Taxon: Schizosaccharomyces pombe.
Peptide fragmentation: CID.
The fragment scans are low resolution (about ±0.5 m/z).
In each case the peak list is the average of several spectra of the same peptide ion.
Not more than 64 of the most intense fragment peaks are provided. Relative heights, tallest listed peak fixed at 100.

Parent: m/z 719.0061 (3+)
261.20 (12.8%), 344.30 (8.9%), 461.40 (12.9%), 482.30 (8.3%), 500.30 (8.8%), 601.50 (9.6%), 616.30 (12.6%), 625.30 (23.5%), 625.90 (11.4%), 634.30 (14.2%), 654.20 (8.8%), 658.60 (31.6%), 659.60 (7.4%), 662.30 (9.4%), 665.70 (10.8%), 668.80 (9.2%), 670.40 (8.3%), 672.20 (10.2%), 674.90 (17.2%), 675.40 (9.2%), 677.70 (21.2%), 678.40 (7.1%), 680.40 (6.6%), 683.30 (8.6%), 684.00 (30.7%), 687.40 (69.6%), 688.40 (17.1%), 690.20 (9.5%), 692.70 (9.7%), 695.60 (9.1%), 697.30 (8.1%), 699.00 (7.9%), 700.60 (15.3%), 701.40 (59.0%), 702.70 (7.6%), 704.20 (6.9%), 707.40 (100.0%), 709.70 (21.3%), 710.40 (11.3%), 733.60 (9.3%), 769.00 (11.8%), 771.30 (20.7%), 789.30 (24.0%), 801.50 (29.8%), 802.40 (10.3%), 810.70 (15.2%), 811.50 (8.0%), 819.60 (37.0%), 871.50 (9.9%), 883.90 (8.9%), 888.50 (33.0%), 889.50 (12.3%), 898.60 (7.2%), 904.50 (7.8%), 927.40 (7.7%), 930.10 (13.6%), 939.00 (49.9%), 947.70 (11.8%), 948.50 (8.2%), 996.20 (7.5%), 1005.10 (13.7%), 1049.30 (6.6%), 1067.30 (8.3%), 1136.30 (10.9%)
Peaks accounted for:
261.20 → y2 +NK
461.40 → y4 +TV
687.40 → y6 +PE
344.30 → y6++
801.50 → y7 +N
888.50 → y8 +S
684.00 → y12++
733.60 → y13++ +V
769.00 → y14++ +A
819.60 → y15++ +T
883.90 → y16++ +E
927.40 → y17++ +S
690.20 → b7
789.30 → b8 +V
904.50 → b9 +D
634.30 → b12++ +YSL
898.60 → b17++
670.40 → y6-NH3
871.50 → y8-NH3
500.30 → b5-H2O
625.30 → b12-H2O++
668.80 → b13-H2O++
939.00 → b18-H2O++
996.20 → b19-H2O++
662.30 → a7
688.40 → y6 isotope
802.40 → y7 isotope
889.50 → y8 isotope
Hits:
1) EATSETAVDYSLSNPETVNK (0.99)
Formula: C90H143N23O38
Theoretical neutral mass: 2153.9964 Da
Protein match: Curved DNA-binding protein (cdb4, Q09184)
Protein positions: 5-24
Protein's organism: Schizosaccharomyces pombe